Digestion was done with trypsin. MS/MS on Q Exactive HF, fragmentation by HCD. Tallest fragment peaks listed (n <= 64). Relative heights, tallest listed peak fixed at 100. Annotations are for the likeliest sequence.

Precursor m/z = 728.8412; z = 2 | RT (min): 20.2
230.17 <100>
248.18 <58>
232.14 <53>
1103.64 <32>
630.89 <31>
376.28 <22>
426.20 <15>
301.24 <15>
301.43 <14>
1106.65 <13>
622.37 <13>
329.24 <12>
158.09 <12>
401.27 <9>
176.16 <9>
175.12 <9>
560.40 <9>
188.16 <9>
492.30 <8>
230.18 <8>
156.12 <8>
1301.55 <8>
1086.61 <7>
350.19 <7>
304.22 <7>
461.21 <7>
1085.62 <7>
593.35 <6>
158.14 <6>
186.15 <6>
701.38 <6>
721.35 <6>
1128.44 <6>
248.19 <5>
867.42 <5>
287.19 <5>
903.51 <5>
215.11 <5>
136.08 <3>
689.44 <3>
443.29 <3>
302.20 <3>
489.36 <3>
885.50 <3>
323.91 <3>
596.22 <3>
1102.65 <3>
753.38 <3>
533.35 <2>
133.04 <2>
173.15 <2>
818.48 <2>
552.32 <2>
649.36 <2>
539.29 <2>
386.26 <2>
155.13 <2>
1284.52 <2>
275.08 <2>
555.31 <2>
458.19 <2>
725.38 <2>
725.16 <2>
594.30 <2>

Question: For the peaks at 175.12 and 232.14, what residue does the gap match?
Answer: The step is 57.02; glycine (G) has residue mass 57.02 and matches it.

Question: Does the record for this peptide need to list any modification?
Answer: Modified: yes (a TMT 6/10/11-plex tag on the N-terminus and carbamidomethylation on C4).

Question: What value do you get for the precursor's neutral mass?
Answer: Evaluating 2 × (m/z − 1.00728) gives 1455.668 Da.

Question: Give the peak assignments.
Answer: y1 (175.12), y2 (232.14), y4 (461.21), y9 (1128.44), b1 (329.24), b2 (492.30), b3 (593.35), b4 (753.38), b5 (867.42), y1-NH3 (158.09), y2-NH3 (215.11), a1 (301.24), a4 (725.38), imm(C(cam)) (133.04), imm(Y) (136.08), intact tag (230.17)

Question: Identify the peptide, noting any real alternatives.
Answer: (tmt)-VYTC(cam)NENDGR
Assignment confidence: almost certain
Could also be: none in contention

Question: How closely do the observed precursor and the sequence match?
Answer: Error +4.3 ppm vs. calculated m/z 728.8380.